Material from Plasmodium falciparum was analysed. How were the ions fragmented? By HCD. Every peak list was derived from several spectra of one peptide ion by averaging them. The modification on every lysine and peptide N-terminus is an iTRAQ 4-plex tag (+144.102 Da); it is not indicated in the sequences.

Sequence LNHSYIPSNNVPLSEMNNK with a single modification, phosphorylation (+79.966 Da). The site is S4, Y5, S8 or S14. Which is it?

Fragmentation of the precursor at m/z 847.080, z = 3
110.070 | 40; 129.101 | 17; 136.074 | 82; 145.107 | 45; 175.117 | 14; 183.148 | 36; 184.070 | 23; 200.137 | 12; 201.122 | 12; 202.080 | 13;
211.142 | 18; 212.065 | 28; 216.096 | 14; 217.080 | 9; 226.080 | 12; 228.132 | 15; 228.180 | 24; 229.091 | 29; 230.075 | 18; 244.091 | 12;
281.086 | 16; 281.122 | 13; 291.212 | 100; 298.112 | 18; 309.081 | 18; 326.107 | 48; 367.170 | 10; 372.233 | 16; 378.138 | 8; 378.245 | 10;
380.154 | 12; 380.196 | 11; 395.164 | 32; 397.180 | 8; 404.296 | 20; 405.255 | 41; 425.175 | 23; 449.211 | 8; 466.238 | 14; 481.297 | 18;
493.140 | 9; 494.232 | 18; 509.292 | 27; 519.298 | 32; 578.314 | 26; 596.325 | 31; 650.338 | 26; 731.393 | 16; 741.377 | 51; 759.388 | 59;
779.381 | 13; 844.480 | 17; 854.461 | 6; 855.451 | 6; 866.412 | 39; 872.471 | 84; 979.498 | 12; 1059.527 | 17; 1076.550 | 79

LNHSYIPS(+79.97)NNVPLSEMNNK, with S8 as the site. S8, not Y5, is consistent with b5^2 at 380.196, b5 at 759.388 and b6 at 872.471. b4 at 596.325, b5 at 759.388 and b6 at 872.471 can be explained by S8 but not by S4. The fragment evidence, y6 at 866.412, y7 at 979.498 and y8 at 1076.550, agrees with S8 but not with S14.

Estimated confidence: 0.99
Marked peaks: y1 = 291.212 | y2 = 405.255 | y3 = 519.298 | y4 = 650.338 | y5 = 779.381 | y6 = 866.412 | y7 = 979.498 | y8 = 1076.550 | b2 = 372.233 | b3 = 509.292 | b4 = 596.325 | b5 = 759.388 | b5^2 = 380.196 | b6 = 872.471 | y8-NH3 = 1059.527 | b4-H2O = 578.314 | b5-H2O = 741.377 | b6-H2O = 854.461 | b6-NH3 = 855.451 | a3 = 481.297 | a5 = 731.393 | a6 = 844.480 | int(IP-CO) = 183.148 | int(LS) = 201.122 | int(IP) = 211.142 | int(SE) = 217.080 | int(NN) = 229.091 | int(IPS(+79.97)) = 378.138 | int(PS(+79.97)NN) = 493.140 | immonium H = 110.070 | immonium Y = 136.074 | whole tag = 145.107